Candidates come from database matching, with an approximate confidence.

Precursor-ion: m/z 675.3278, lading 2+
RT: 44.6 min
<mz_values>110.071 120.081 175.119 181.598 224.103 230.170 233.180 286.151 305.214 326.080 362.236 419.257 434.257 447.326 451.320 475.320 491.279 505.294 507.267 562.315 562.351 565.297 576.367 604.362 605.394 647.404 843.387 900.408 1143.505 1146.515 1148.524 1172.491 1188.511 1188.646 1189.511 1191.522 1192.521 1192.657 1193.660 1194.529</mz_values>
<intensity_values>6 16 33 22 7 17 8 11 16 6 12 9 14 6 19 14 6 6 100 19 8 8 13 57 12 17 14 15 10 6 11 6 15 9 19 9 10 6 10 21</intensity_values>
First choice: (+304.21)-T(+27.99)MYDGFQR
Probability correct: 90%
Modified residues: a TMTpro tag on the N-terminus and formylation on T1 | Elemental formula: C53[13C]7H89N13[15N]2O18S | Error: +0.3 ppm | Intensity explained: 36% | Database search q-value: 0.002 | Protein: Long-chain-fatty-acid--CoA ligase 1 (Acsl1, P41216) | Taxon: Mus musculus | Neutral mass: 1348.641 Da
Fragment annotation:
imm. F 120.081
y1 175.119
y2-17 286.151
cleaved tag 305.214
b1 434.257
y4 507.267
b2 565.297
b4 843.387
b5 900.408

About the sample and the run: Organism of origin: Mus musculus. Mouse liver proteins digested with trypsin, peptides labelled with TMTpro 16-plex, pooled 1:1 across channels, C18 SPE; Orbitrap Eclipse LC-MS with hrMS2, SPS-MS3 or RTS-MS3 acquisition, with or without FAIMS. Recorded for this sample: material: liver; mixed channels: liver from 8 mouse strains (129S1/SvImJ, A/J, C57BL/6J, CAST/EiJ, NOD/ShiLtJ, NZO/HlLtJ, PWK/PhJ, WSB/EiJ). The proteins had been digested by trypsin. MS instrument: Orbitrap Eclipse | fragmentation: HCD.